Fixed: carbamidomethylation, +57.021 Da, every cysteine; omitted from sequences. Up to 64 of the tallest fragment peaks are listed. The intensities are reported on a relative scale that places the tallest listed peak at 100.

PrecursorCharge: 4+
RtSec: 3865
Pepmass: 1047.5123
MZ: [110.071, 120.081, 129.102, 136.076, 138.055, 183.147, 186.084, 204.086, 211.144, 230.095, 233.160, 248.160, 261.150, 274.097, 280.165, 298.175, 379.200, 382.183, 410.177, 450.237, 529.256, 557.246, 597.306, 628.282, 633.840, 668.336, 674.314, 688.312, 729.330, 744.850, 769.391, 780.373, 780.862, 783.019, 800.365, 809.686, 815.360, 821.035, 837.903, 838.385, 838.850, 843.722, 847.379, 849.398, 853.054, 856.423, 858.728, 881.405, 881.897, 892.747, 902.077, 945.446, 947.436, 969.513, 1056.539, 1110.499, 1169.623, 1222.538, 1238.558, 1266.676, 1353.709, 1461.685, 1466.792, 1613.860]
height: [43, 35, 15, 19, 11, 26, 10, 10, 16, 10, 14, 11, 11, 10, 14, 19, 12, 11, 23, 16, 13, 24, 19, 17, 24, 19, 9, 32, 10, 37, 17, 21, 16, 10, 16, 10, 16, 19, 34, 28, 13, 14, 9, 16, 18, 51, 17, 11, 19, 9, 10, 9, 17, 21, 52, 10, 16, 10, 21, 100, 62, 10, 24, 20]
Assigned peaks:
248.160  y2 +TK
379.200  y3 +M
450.237  y4 +A
597.306  y5 +F
668.336  y6 +A
769.391  y7 +T
856.423  y8 +S
969.513  y9 +I
1056.539  y10 +S
1169.623  y11 +L
1266.676  y12 +P
633.840  y12²⁺
1353.709  y13 +S
1466.792  y14 +L
1613.860  y15 +F
186.084  b2 +AN
410.177  b4 +SH
557.246  b5 +F
628.282  b6 +A
729.330  b7 +T
800.365  b8 +A
947.436  b9 +F
1110.499  b10 +Y
1238.558  b11 +Q
688.312  b12²⁺ +H
744.850  b13²⁺ +L
780.373  b14²⁺ +A
881.405  b16²⁺ +DS
945.446  b17²⁺ +K
783.019  b21³⁺
821.035  b22³⁺ +N
858.728  b23³⁺ +I
129.102  y1-H2O
1222.538  b22-NH3²⁺
382.183  a4
211.144  internal PL
280.165  internal LSP-H2O
298.175  internal LSP
110.071  imm(H)
120.081  imm(F)
136.076  imm(Y)
Ranking:
1. ANSHFATAFYQHLADSKNNNDNIFLSPLSISTAFAMTK (confidence 0.99)
PTMs: none
Calculated mass: 4186.0218 Da
Matched intensity: 74%
Backbone bonds with an ion: 30 of 37
Protein match: Antithrombin-III (SERPINC1, P41361)
Protein positions: 87-124
Taxon: Bos taurus
Neutral mass: 4186.020 Da

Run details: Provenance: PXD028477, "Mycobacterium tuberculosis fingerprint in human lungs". The study covers Homo sapiens and Mycobacterium tuberculosis H37Rv. The sample: material: exhaled breath condensate; extract: total protein, trypsin digest. Enzymatic digestion was performed using trypsin. Data acquired on Q Exactive HF-X.